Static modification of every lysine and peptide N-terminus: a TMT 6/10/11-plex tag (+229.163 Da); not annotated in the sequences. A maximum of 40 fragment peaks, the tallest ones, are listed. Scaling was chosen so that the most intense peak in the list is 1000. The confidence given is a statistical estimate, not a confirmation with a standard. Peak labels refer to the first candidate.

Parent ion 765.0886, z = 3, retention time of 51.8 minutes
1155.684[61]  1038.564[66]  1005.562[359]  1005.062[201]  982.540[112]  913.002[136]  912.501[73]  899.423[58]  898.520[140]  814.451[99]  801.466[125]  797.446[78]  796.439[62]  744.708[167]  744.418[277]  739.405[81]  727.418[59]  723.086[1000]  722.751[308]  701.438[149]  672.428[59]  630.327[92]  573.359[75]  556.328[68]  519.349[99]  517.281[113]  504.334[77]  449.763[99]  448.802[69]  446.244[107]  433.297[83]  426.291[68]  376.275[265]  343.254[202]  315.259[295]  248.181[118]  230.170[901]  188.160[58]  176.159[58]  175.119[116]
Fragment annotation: intact tag = 230.17; y1 = 376.28; y7 = 898.52; y6 = 801.47; b3 = 517.28; b8 = 982.54; b2 = 446.24; y7^2 = 449.76; b6 = 814.45; y2 = 433.30; y3 = 504.33; b6-H2O = 796.44; b5 = 727.42
Proposed sequence: TDAPISPAPTTNPPAEAGK - 99%
PTMs: only the fixed ones
Theoretical neutral mass: 2292.2367 Da
Share of listed intensity explained: 34%
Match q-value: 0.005
From protein: Protein dpy-30 homolog (Dpy-30L1, Q9VKQ9)
Protein's organism: Drosophila melanogaster
Residues the ladder does not order: T1-D2, P4-I5, P7-A8, P9-N12, P14-E16

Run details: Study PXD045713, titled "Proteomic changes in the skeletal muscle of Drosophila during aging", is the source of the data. Organism(s): Drosophila melanogaster. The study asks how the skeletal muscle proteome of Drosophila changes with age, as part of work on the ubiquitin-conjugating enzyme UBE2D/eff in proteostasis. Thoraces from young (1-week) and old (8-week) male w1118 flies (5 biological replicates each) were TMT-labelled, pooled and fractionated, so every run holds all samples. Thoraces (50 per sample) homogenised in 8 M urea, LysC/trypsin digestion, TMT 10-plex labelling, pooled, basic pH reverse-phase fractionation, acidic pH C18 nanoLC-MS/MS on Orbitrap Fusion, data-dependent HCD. Conditions of this sample: run type: fraction series; strain: w1118; material: thorax (skeletal muscle), male; mixed conditions: age 1 week and 8 weeks; fraction: 7. Peptides were generated by digestion with trypsin. Note that the data were acquired on Orbitrap Fusion with HCD fragmentation.